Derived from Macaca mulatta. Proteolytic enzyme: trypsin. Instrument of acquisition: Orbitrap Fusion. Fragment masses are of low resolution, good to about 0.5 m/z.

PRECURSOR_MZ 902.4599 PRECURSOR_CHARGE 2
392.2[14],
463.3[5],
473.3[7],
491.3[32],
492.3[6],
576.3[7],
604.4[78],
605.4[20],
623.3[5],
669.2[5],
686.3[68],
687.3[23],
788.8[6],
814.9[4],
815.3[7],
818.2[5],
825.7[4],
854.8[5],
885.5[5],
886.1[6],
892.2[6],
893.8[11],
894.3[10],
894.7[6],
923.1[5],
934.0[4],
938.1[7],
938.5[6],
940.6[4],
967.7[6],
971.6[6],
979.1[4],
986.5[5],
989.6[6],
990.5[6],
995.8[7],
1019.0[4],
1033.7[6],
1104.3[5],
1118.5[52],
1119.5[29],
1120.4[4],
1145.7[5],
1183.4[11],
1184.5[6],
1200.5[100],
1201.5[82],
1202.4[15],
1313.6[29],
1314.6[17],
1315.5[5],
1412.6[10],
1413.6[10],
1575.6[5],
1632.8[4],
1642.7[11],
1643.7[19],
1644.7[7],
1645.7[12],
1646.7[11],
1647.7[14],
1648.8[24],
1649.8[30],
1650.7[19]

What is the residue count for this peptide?
13 residues in total.

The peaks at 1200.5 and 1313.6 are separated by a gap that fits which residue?
Peak-to-peak difference 113.1; matches leucine or isoleucine (L/I), residue mass 113.1.

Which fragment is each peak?
686.3: y5
815.3: y6 +E
1200.5: y10
1313.6: y11 +L
1412.6: y12 +V
392.2: b1 +(tmtpro)-S
491.3: b2 +V
604.4: b3 +L
989.6: b7
1118.5: b8 +E
669.2: y5-NH3
1183.4: y10-NH3
473.3: b2-H2O
971.6: b7-H2O
463.3: a2
576.3: a3
894.3: parent-NH3 2+
492.3: b2 isotope
605.4: b3 isotope
687.3: y5 isotope
1119.5: b8 isotope
1184.5: y10-NH3 isotope
1201.5: y10 isotope
1314.6: y11 isotope
1413.6: y12 isotope

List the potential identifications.
- (tmtpro)-SVLPGC(cam)AEPWNNR	0.99

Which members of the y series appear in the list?
y5, y6, y10, y11 and y12.

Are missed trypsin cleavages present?
It has none.

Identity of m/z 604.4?
The annotation at m/z 604.4 is b3, which stands for the first 3 residues (SVL), charge 1+.

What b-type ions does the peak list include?
b1, b2, b3, b7 and b8.